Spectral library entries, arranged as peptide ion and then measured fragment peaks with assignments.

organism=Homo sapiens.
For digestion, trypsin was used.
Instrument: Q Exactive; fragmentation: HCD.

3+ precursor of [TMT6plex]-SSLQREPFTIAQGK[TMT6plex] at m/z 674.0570
120.081 / 3.87 = immonium F,
136.076 / 19.64,
173.150 / 4.60,
175.119 / 9.74,
186.153 / 5.16,
188.160 / 4.72,
217.134 / 5.06,
230.170 / 93.26 = whole tag,
248.181 / 100.00,
317.202 / 3.92 = b1,
328.166 / 9.77,
376.276 / 44.30 = y1,
383.755 / 4.50,
387.245 / 4.77,
401.243 / 13.53 = b5^2,
404.233 / 4.84 = b2,
433.297 / 37.98 = y2,
451.765 / 23.40,
457.250 / 4.93 = b6-17^2,
465.764 / 16.28 = b6^2,
478.274 / 5.06,
489.323 / 4.72 = a3,
505.319 / 13.46,
514.290 / 4.17 = b7^2,
517.318 / 15.41 = b3,
519.297 / 10.37,
537.764 / 5.12,
544.331 / 10.66 = y3-17,
561.357 / 28.17 = y3,
573.284 / 4.99,
573.827 / 13.32,
616.837 / 9.97,
617.662 / 11.12,
624.353 / 9.55,
632.393 / 44.23 = y4,
638.347 / 16.88 = b9^2,
641.008 / 4.53,
645.377 / 9.90 = b4,
651.817 / 13.59,
658.374 / 4.01,
659.380 / 10.06,
668.384 / 17.18 = prec-17^3,
680.890 / 9.08,
686.374 / 4.57 = b10-17^2,
694.889 / 18.78 = b10^2,
718.466 / 4.41,
730.408 / 5.64 = b11^2,
745.477 / 15.23 = y5,
755.414 / 5.91,
784.453 / 15.79 = b5-17,
794.437 / 15.82 = b12^2,
842.446 / 12.51,
846.525 / 10.40 = y6,
896.003 / 16.85,
913.492 / 22.87 = b6-17,
924.520 / 9.56,
925.013 / 13.41,
931.521 / 31.26,
933.525 / 41.71,
1090.647 / 15.10 = y8,
1275.690 / 3.95 = b9,
1360.761 / 4.39,
1703.906 / 4.91,
1711.923 / 15.93
Estimated probability: 0.99